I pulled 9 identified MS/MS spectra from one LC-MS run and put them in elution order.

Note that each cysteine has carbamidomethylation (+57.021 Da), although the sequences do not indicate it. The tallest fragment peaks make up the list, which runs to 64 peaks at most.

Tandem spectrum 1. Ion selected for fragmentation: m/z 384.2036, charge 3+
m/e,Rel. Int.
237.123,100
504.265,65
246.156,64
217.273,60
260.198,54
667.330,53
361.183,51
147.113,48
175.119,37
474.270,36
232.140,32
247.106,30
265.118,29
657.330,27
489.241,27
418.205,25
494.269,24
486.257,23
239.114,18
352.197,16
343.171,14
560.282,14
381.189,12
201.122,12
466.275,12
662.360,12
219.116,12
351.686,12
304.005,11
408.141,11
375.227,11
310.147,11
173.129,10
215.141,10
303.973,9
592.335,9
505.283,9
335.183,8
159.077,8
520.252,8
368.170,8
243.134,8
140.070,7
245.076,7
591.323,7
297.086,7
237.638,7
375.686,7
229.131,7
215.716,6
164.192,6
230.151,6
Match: AATHIPAAGDAR
Match confidence: almost certain
Taxon: Bos taurus
Order taken from the database: A1-H4
Labelled peaks:
ion	m/z
y2	246.156
y3	361.183
y1	175.119
y7	657.330
y5	489.241
y4	418.205
b5	494.269
int THI	352.197
y3-H2O	343.171
y6	560.282
b4	381.189
a5	466.275
b7	662.360
b6	591.323
y2-NH3	229.131

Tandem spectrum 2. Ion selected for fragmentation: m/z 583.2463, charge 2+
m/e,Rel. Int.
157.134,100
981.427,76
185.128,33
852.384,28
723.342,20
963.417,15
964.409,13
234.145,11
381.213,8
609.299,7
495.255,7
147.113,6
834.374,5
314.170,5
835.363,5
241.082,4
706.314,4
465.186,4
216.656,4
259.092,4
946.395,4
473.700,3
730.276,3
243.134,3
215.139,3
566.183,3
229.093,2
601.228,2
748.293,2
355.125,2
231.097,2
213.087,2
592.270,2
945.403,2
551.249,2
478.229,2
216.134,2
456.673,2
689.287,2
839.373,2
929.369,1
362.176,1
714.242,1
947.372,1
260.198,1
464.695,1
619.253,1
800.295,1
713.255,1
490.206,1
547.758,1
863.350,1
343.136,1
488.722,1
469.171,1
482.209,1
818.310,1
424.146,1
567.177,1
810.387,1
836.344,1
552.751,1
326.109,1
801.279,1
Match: (+42.01)-M(+15.99)HFEAEESK
Match confidence: highly likely
Taxon: Bos taurus
Order taken from the database: F3-E7
Labelled peaks:
ion	m/z
y2	234.145
y1	147.113
parent-CH4SO^2	551.249
y2-H2O	216.134
y7	839.373
y8^2	488.722
Another precursor seems to contribute: AIEENNNFSK, charge 2, m/z 583.28; its peaks: b2 185.128, b3 314.170, y3 381.213, y4 495.255, y5 609.299, y6 723.342, y7 852.384, y8 981.427

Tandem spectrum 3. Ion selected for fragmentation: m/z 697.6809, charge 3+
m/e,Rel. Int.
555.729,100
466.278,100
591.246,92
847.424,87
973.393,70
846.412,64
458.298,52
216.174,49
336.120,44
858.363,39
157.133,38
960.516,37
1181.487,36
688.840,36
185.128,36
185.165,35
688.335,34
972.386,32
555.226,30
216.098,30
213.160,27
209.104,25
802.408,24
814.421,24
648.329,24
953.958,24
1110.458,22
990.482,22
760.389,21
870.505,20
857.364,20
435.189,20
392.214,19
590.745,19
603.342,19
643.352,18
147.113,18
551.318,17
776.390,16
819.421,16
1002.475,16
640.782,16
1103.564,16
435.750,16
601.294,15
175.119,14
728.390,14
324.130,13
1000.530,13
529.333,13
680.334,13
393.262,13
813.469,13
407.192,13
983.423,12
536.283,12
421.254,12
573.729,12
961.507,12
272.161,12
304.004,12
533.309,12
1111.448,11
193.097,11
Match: LASQGDSM(+15.99)SSQLGPIHPPPR
Match confidence: almost certain
Taxon: Bos taurus
Order taken from the database: L1-A2, G5-D6, S7-M8, S9-L12, P14-I15
Labelled peaks:
ion	m/z
y4	466.278
y16^2	846.412
a2	157.133
b2	185.128
y18^2	953.958
y14^2	760.389
y5	603.342
y12^2	643.352
y8^2	435.750
y1	175.119
y14-CH4SO^2	728.390
y7	813.469
b3	272.161
Another precursor seems to contribute: GYDVIAQAQSGTGK, charge 2, m/z 697.85; its peaks: y1 147.113, b3 336.120, b4 435.189, y7 648.329, y8 776.390, y9 847.424, y10 960.516

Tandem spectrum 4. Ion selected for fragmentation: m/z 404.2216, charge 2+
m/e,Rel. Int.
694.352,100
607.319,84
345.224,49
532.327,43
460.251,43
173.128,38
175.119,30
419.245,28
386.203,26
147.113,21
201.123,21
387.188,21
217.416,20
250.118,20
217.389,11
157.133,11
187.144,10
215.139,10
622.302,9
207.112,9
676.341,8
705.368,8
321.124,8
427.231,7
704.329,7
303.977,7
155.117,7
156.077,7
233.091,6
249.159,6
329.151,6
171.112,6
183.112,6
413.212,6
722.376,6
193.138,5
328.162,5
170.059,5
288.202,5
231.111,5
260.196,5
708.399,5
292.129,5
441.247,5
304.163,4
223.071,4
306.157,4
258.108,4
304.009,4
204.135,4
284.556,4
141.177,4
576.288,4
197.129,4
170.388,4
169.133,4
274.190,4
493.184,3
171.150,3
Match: LSFDAVR
Match confidence: almost certain
Taxon: Bos taurus
Order taken from the database: none
Labelled peaks:
ion	m/z
y6	694.352
y5	607.319
y3	345.224
y4	460.251
a2	173.128
y1	175.119
b2	201.123
y6-H2O	676.341
int AV	171.112
b2-H2O	183.112
y5^2	304.163
y2	274.190

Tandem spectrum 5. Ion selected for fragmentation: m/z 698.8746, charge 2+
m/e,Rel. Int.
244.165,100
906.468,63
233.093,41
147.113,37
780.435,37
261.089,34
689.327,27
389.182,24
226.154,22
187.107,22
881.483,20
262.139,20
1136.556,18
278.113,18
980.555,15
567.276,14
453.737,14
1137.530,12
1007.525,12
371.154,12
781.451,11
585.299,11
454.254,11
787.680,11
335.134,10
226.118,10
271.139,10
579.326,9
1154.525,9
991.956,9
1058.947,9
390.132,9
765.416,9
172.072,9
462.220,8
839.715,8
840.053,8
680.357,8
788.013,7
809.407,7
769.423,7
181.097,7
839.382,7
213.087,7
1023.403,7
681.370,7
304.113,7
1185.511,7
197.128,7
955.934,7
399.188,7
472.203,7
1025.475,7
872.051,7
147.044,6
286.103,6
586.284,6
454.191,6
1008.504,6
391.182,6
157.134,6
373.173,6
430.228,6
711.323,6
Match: TDSIVTPSPPQVR
Match confidence: highly likely
Taxon: Bos taurus
Order taken from the database: T1-S3, P7-R13
Labelled peaks:
ion	m/z
y7	780.435
y8	881.483
y9	980.555
y5-NH3	579.326
b3	304.113
b4-H2O	399.188
b3-H2O	286.103

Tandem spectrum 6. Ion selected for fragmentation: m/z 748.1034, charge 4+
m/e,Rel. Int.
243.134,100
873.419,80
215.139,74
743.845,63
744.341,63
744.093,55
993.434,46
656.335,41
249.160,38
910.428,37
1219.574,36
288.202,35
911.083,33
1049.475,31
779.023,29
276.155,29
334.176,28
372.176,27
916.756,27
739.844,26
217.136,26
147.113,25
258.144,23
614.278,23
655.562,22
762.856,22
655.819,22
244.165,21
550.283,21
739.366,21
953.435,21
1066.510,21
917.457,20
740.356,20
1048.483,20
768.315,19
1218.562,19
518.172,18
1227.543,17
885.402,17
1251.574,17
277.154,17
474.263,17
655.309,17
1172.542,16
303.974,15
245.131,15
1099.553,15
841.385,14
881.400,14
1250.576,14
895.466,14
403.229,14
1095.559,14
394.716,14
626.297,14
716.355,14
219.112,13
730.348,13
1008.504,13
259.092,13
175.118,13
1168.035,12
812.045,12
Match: IEEPSVVETTHQDSPLPHPESTTSDEK
Match confidence: highly likely
Taxon: Bos taurus
Order taken from the database: I1-E2, P4-S5, V7-D13, S14-L16, P17-H18, P19-D25
Labelled peaks:
ion	m/z
b2	243.134
y24^3	873.419
a2	215.139
parent-NH3^4	743.845
parent-NH3^4 iso2	744.341
parent-NH3^4 iso1	744.093
y9	993.434
y21^3	779.023
y2	276.155
b3	372.176
y1	147.113
y2-H2O	258.144
y11^2	614.278
y24^4 iso1	655.562
y14^2	762.856
y11	1227.543
y24^4	655.309
y21^2	1168.035
y22^3	812.045

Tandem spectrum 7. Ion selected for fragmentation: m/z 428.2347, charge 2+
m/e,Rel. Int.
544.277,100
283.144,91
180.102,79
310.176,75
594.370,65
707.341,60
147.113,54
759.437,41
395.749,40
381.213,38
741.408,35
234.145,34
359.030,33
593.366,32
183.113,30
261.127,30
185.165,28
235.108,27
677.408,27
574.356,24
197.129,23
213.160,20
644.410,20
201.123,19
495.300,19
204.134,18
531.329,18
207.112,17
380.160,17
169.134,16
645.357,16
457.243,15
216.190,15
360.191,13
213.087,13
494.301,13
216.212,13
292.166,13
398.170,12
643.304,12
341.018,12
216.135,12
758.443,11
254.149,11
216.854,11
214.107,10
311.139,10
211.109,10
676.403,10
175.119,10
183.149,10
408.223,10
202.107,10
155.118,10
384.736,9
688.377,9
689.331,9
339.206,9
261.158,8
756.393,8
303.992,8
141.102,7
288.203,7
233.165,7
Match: VLDFAYK
Match confidence: highly likely
Taxon: Bos taurus
Order taken from the database: D3-F4
Labelled peaks:
ion	m/z
y2	310.176
y1	147.113
y3	381.213
a2	185.165
b2	213.160
b4-H2O	457.243
y2-H2O	292.166
y5	643.304
y6	756.393

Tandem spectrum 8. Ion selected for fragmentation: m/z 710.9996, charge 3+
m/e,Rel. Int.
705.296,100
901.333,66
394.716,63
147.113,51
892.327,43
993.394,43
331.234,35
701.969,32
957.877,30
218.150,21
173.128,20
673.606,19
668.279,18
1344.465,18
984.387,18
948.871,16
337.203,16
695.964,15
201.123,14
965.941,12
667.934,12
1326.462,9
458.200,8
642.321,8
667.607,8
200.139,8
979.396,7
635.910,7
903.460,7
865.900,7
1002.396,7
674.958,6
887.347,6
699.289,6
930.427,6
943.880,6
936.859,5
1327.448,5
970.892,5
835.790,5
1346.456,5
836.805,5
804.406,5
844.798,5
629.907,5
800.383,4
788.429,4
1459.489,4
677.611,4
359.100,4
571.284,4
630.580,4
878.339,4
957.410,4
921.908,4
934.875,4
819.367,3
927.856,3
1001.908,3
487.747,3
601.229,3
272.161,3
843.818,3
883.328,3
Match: SLAEMESSHQQVMQELQR
Match confidence: highly likely
Taxon: Bos taurus
Order taken from the database: S1-L2, E6-Q11, M13-R18
Labelled peaks:
ion	m/z
a2	173.128
b2	201.123
y16^2	965.941
y7	903.460
y14^2	865.900
y15^2	930.427
y6	804.406
y13^2	800.383
y15-NH3^2	921.908
b3	272.161

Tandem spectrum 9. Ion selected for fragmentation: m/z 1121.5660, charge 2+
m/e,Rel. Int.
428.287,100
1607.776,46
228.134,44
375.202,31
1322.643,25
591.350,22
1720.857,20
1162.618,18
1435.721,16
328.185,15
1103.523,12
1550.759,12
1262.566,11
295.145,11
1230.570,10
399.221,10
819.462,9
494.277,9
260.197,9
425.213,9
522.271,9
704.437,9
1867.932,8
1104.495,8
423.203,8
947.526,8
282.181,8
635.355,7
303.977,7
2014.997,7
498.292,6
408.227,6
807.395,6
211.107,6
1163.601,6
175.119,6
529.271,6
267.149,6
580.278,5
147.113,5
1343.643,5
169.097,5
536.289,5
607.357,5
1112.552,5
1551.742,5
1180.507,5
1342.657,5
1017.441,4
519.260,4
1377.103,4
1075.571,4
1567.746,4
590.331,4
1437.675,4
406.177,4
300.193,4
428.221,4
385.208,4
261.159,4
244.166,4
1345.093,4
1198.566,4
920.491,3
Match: VQFFLGDLCSQQDLYPALK
Match confidence: almost certain
Taxon: Bos taurus
Order taken from the database: V1-Q2, P16-A17
Labelled peaks:
ion	m/z
y4	428.287
y14	1607.776
b2	228.134
b3	375.202
y11	1322.643
y5	591.350
y15	1720.857
y10	1162.618
y12	1435.721
y13	1550.759
int FF	295.145
y7	819.462
a4	494.277
y2	260.197
b4	522.271
y6	704.437
y16	1867.932
int QFF	423.203
y8	947.526
int PAL	282.181
b5	635.355
y17	2014.997
int FFL	408.227
b7	807.395
b2-NH3	211.107
int FF-CO	267.149
y1	147.113
int PA	169.097
int QFFL	536.289
a5	607.357
parent-H2O^2	1112.552
y9	1075.571
int FL	261.159
b8	920.491

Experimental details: Sample origin: Bos taurus. Testis tissue homogenized, digested with PreOmics iST kit; label-free DDA on Q Exactive HF-X with M-Class UPLC, C18 column, 85 min gradient. Recorded for this sample: material: testes parenchyma. Protein digestion was performed with trypsin. Acquired with HCD fragmentation.